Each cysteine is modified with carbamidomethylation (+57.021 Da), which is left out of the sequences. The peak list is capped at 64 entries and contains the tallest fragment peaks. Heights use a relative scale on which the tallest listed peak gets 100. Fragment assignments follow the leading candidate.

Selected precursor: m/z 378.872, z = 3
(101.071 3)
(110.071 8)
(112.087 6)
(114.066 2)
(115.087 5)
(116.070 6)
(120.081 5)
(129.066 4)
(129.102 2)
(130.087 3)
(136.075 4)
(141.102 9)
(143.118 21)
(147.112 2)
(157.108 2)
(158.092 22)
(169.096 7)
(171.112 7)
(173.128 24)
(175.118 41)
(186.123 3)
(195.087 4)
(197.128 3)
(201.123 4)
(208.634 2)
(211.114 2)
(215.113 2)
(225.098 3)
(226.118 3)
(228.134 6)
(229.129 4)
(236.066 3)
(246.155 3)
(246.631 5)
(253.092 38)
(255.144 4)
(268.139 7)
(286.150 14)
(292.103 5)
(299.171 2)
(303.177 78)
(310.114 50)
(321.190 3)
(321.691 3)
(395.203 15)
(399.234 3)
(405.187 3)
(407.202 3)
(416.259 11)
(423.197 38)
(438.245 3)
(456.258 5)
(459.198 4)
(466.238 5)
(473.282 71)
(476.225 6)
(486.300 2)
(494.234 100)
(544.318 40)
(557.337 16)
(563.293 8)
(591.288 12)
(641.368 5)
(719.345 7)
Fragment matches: y1 +R 175.118, y2 +A 246.155, y3 +G 303.177, y4 +L 416.259, y4(2+) 208.634, y5 +G 473.282, y6 +A 544.318, y7 +P 641.368, y7(2+) 321.190, b2 +DH 253.092, b3 +G 310.114, b4 +I 423.197, b5 +A 494.234, b6 +P 591.288, b8 +AG 719.345, y1-H2O 157.108, y1-NH3 158.092, y2-NH3 229.129, y3-NH3 286.150, y4-NH3 399.234, y5-NH3 456.258, b3-H2O 292.103, b4-H2O 405.187, b5-H2O 476.225, a2 225.098, a4 395.203, a5 466.238, a6 563.293, int. AG-CO 101.071, int. AG 129.066, int. AP-CO 141.102, int. GI-CO 143.118, int. AP 169.096, int. GI 171.112, int. HG 195.087, int. PAG 226.118, int. GLG 228.134, int. AGLG 299.171, H immonium 110.071, R-NH3 immonium 112.087
Likeliest peptide: DHGIAPAGLGAR (almost certain, 99%)
PTMs: none
Explained intensity: 85%
Bonds covered: 10 of 11
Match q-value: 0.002
Residues the ladder does not order: D1-H2

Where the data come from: The protein sample was treated with trypsin for digestion. Instrument for these spectra: Q Exactive. These are deconvoluted peaks, so an ion of higher charge, the precursor included, can appear at its 1+ m/z.